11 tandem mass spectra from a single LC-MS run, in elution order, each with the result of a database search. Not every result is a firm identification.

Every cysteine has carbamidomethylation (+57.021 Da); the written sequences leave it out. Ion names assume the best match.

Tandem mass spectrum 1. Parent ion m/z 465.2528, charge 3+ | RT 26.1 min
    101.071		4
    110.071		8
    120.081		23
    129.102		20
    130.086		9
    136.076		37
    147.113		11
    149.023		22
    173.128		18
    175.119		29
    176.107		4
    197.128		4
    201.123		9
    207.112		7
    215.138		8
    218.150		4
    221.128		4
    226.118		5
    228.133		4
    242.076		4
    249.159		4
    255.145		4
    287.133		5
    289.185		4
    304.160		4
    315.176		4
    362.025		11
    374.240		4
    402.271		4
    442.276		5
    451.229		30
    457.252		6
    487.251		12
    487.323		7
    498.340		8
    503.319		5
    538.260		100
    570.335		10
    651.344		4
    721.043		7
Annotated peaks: none
Interpretation: unassigned

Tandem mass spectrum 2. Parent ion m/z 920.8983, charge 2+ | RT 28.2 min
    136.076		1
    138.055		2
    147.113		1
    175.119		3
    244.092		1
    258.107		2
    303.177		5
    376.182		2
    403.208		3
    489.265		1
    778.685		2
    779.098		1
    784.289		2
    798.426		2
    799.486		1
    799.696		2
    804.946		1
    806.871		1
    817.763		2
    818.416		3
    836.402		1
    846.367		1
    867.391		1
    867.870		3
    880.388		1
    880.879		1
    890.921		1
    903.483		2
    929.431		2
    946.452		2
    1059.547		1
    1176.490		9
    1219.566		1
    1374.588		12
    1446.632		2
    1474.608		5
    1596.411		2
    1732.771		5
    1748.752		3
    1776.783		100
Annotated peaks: y(1) at 175.119 | y(2) at 303.177 | y(11) at 1176.490 | y(13) at 1374.588 | b(3)-CH4SO at 403.208 | Y immonium at 136.076
Interpretation: YM(+15.99)RPTPGGCCAAAEQR
Estimated confidence: 90%
Elemental formula: C73H117N25O25S3 | Bonds covered: 4 of 15 | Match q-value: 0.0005 | Order not shown by the fragments: Y1-R3, P4-T5, P6-E14

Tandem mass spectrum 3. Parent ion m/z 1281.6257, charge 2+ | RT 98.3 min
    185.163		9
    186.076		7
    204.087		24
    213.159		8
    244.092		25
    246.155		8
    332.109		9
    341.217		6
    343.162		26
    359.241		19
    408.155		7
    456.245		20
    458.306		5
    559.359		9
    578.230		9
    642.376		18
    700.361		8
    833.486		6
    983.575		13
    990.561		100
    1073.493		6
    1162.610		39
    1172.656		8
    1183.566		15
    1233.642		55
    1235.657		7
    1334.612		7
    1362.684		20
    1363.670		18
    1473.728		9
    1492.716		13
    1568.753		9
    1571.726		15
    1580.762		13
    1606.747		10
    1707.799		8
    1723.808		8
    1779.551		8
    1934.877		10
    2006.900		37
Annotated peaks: y(2) at 246.155 | y(3) at 359.241 | y(11) at 1233.642 | y(14) at 1606.747 | b(3) at 343.162
Interpretation: EVNRKAEEMQNQVDSMLNSLAR
Estimated confidence: 60%
Not ruled out: another sequence or form (prob. 40%)

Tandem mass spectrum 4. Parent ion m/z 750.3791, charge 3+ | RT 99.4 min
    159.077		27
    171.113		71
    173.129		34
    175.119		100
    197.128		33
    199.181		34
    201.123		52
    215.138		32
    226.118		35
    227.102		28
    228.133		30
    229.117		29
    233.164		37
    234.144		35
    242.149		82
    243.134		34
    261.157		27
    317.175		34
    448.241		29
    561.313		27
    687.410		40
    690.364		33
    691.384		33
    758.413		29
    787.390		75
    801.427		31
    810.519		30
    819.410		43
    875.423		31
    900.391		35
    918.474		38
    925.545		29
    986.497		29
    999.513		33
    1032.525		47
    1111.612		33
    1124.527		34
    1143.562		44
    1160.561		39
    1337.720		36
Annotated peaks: y(1) at 175.119 | y(7) at 787.390 | y(9) at 986.497 | b(2) at 159.077 | b(8) at 875.423
Interpretation: SAKPEYQAFIQAQPTDDIAR
Estimated confidence: 80%
Not ruled out: another sequence or form (prob. 20%)

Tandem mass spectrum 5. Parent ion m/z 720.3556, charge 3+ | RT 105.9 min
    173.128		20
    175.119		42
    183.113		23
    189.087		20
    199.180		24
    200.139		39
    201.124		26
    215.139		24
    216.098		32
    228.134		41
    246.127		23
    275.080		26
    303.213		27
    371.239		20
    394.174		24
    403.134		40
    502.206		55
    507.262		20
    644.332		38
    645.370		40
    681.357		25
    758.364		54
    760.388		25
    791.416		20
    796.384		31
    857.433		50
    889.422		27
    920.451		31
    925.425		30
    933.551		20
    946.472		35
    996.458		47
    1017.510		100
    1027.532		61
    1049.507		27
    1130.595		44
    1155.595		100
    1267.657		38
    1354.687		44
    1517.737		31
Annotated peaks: y(3) at 394.174 | y(4) at 507.262 | y(6) at 758.364 | y(7) at 857.433 | y(9) at 1027.532 | y(11) at 1155.595 | b(2) at 189.087 | y(18)-H2O++ at 920.451 | int AVG at 228.134
Interpretation: TSINVM(+15.99)GDAVGAGIVNHLCSK
Estimated confidence: 90%
Elemental formula: C89H151N27O31S2 | Bonds covered: 7 of 20 | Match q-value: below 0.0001 | Order not shown by the fragments: T1-S2, I3-V10, G11-A12, G13-I14, N16-H17, C19-K21

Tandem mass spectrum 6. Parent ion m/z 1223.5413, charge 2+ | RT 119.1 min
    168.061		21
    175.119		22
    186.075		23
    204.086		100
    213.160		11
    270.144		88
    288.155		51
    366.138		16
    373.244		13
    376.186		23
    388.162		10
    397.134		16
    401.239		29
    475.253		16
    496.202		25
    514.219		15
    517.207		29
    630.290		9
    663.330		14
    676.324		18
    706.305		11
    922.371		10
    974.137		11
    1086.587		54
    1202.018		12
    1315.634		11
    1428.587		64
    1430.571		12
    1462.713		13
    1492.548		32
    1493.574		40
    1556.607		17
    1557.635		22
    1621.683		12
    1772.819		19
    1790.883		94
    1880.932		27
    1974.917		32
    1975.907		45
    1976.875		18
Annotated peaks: y(13) at 1556.607 | b(3) at 288.155 | b(4) at 401.239 | b(6) at 663.330 | y(6)-CH4SO at 706.305 | b(3)-H2O at 270.144 | a(4) at 373.244
Interpretation: STVIFDVKPWGDDTDM(+15.99)AEM(+15.99)EK
Estimated confidence: 60%
Not ruled out: another sequence or form (prob. 40%)

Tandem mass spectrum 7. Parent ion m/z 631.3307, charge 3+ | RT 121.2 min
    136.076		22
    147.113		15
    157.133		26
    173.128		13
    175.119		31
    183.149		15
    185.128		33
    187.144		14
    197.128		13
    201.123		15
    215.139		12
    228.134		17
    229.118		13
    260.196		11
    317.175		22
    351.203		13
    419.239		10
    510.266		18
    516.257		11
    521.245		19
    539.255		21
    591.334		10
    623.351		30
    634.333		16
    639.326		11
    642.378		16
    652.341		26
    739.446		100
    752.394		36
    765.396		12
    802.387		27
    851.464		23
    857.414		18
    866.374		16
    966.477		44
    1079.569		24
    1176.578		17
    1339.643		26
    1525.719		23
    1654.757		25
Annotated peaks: y(1) at 147.113 | y(2) at 260.196 | y(5) at 591.334 | b(6) at 539.255 | b(7) at 652.341 | b(6)-H2O at 521.245 | b(7)-H2O at 634.333
Interpretation: HGGISSILSSSFQTTELK
Estimated confidence: 90%
Elemental formula: C82H134N22O29 | Bonds covered: 5 of 17 | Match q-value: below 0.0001 | Order not shown by the fragments: H1-S6, L8-Q13, T14-E16

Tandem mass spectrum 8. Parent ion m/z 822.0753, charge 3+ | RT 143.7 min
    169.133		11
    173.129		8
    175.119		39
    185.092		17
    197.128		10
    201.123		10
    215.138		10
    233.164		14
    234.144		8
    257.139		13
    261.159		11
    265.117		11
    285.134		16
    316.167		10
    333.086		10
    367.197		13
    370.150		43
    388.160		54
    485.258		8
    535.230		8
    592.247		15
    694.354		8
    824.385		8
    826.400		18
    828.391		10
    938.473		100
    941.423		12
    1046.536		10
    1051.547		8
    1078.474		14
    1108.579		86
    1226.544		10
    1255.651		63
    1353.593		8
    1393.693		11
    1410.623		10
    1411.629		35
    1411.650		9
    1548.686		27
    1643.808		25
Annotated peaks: none
Interpretation: no peptide assigned

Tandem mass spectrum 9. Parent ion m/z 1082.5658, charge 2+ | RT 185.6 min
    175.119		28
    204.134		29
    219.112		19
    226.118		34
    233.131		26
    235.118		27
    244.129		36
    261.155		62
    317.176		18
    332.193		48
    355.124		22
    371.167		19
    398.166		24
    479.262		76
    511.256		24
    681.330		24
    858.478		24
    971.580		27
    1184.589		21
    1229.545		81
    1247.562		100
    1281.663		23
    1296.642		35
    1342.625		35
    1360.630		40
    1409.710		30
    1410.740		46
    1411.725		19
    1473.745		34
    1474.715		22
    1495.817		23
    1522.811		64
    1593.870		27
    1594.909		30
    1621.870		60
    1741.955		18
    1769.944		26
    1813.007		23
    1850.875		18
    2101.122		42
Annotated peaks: y(2) at 261.155 | y(3) at 332.193 | y(4) at 479.262 | b(10) at 1247.562 | b(11) at 1360.630 | b(12) at 1473.745 | y(2)-NH3 at 244.129 | b(10)-H2O at 1229.545 | b(11)-CH4SO at 1296.642 | b(11)-H2O at 1342.625 | b(13)-CH4SO at 1522.811 | a(2) at 233.131
Interpretation: M(+15.99)LQEDELRDTLLLVFANK
Estimated confidence: 90%
Elemental formula: C95H158N24O31S | Bonds covered: 6 of 17 | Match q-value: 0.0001 | Order not shown by the fragments: M1-T10, L13-V14, N17-K18

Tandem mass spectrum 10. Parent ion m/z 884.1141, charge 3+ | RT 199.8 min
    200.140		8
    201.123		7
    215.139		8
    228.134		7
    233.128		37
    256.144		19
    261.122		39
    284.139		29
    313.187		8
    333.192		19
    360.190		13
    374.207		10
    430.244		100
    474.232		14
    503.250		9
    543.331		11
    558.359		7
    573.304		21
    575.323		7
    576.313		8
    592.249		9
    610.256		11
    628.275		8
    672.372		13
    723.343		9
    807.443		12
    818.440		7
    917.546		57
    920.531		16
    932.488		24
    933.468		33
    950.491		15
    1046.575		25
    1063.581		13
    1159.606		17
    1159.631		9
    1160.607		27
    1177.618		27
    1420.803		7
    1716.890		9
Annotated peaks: y(5) at 558.359 | y(8) at 917.546 | y(9) at 1046.575 | b(5)-H2O at 628.275
Interpretation: EQWTTIEDDIPYLEPYVNVVVK
Estimated confidence: 60%
Not ruled out: another sequence or form (prob. 40%)

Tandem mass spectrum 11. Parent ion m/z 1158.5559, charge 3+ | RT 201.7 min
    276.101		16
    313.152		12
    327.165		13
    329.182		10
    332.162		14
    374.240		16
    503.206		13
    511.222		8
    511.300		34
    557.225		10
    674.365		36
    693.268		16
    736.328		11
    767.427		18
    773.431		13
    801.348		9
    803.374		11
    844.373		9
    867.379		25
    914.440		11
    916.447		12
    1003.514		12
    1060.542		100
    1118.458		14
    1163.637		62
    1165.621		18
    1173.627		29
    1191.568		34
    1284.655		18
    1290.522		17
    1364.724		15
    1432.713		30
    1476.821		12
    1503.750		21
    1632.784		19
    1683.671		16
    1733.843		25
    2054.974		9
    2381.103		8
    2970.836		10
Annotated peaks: y(3) at 374.240 | y(4) at 511.300 | y(5) at 674.365 | y(6) at 773.431 | y(8) at 1003.514 | y(9) at 1060.542 | y(10) at 1173.627 | y(12) at 1432.713 | y(13) at 1503.750 | y(14) at 1632.784 | y(15) at 1733.843 | y(18) at 2054.974 | y(22) at 2381.103 | b(3) at 332.162 | b(6) at 736.328 | b(7) at 867.379 | y(11)-NH3 at 1284.655 | b(7)-CH4SO at 803.374 | int M(+15.99)Q at 276.101 | int PTGA at 327.165
Interpretation: LAM(+15.99)QEFMILPTGASSFTEAMQIGTEVYHNLK
Estimated confidence: 90%
Elemental formula: C154H241N37O48S3 | Bonds covered: 16 of 30 | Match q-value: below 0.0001 | Order not shown by the fragments: L1-M3, Q4-F6, P10-A13, S14-F16, M20-Q21, T24-E25, N29-K31

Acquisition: Species: Schistosoma mansoni. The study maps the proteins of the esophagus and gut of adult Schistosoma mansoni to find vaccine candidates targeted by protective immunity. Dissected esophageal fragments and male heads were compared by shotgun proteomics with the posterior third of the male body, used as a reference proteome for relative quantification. The sample: material: male head; time: adult, 45 days after mouse infection; sex: male. Protease used: trypsin.